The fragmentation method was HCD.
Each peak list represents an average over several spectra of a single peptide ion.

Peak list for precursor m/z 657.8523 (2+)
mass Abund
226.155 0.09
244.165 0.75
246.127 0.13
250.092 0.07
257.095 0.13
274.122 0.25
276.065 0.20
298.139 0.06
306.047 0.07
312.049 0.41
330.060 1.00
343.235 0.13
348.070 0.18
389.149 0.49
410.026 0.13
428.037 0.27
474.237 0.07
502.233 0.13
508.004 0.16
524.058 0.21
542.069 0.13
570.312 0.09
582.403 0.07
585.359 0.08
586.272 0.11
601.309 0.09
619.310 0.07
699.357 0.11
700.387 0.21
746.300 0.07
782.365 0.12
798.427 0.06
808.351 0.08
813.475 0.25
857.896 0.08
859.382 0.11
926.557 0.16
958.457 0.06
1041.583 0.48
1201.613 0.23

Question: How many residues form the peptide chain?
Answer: 11 residues in total.

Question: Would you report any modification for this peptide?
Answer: Yes: carbamidomethylation on C2.

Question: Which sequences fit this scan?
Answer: IC(+57.02)DLLDEIVPK - 0.99

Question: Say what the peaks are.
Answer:
226.155	y2-H2O+
244.165	y2+
246.127	a2+
274.122	b2+
276.065	int(C(+57.02)D)
343.235	y3+
389.149	b3+
474.237	a4+
502.233	b4+
585.359	y5+
601.309	y10++
700.387	y6+
813.475	y7+
859.382	b7+
926.557	y8+
1041.583	y9+
1201.613	y10+